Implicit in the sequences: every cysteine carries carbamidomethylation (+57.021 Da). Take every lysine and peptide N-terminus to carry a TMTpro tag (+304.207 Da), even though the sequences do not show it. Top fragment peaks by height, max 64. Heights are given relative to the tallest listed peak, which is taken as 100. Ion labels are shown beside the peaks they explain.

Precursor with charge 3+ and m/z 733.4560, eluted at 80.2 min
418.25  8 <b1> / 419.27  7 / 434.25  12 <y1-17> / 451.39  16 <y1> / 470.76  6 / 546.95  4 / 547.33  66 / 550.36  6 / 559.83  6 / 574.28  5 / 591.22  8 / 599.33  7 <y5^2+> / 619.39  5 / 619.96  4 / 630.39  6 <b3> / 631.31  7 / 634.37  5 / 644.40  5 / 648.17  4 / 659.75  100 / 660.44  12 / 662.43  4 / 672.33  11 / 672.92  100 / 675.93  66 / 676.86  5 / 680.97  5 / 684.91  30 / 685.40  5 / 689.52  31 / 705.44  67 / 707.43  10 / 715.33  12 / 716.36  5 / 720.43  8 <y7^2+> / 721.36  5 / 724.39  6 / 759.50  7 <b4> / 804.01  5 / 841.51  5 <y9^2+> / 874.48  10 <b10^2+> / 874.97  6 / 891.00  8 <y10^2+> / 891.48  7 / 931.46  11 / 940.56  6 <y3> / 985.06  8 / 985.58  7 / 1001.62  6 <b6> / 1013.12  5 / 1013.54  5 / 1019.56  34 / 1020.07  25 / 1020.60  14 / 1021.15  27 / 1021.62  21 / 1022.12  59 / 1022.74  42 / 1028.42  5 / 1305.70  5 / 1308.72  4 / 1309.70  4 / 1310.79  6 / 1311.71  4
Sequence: LVLELEQEGKK, probability 90%
Modifications: only the fixed ones | Calculated monoisotopic mass: 2197.3504 Da | Precursor mass error: -1.9 ppm | Protein's organism: Streptomyces formicae | Observed mass: 2197.346 Da | Order not shown by the fragments: L5-E6, Q7-E8, G9-K10

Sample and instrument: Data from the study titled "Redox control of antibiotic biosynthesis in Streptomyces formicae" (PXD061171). Source organism: Streptomyces formicae. Sample details: material: whole-cell biomass; medium: SFM agar; time: 5 days growth. Peptides were generated by digestion with trypsin. Precursors were fragmented using CID; instrument: Orbitrap Eclipse. MS2 resolution: low (0.5 m/z tolerance).